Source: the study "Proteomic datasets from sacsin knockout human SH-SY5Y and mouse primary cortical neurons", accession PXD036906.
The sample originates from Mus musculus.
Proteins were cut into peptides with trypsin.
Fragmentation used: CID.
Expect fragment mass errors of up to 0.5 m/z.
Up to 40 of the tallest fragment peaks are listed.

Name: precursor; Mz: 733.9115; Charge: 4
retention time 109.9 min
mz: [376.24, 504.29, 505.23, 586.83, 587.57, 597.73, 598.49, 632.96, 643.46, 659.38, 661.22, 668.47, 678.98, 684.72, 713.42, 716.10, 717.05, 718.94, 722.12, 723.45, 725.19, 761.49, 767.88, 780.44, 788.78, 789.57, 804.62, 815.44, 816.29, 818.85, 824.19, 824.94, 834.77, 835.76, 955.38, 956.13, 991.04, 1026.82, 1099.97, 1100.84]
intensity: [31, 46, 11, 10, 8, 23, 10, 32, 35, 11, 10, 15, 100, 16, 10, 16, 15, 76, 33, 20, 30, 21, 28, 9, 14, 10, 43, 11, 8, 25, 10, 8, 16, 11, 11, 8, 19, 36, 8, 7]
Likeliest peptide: [+229.1629]-LALLQDEC[+57.0215]LALQAQIAAFTEQK[+229.1629] (prob. 90%)
PTMs: a TMT 6/10/11-plex tag on the N-terminus, carbamidomethylation on C8 and a TMT 6/10/11-plex tag on K22 | Theoretical neutral mass: 2931.6145 Da | Precursor mass error: +0.8 ppm | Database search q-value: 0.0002 | Protein: FK506-binding protein 15 (Fkbp15, Q6P9Q6) | Position in protein: 836-857 | Organism: Mus musculus | Observed mass: 2931.617 Da | Order not fixed by the main ion series: L1-L9, L11-Q12, Q14-I15, T19-E20
Marked peaks:
376.24 y1
504.29 y2
505.23 y2 M+1
632.96 y9++
643.46 b9++
668.47 y10++
678.98 b10++
723.45 y11-H2O++
788.78 y12++
815.44 y13-H2O++
824.94 y13++
955.38 b15++
991.04 b16++
1026.82 b17++
1099.97 b18++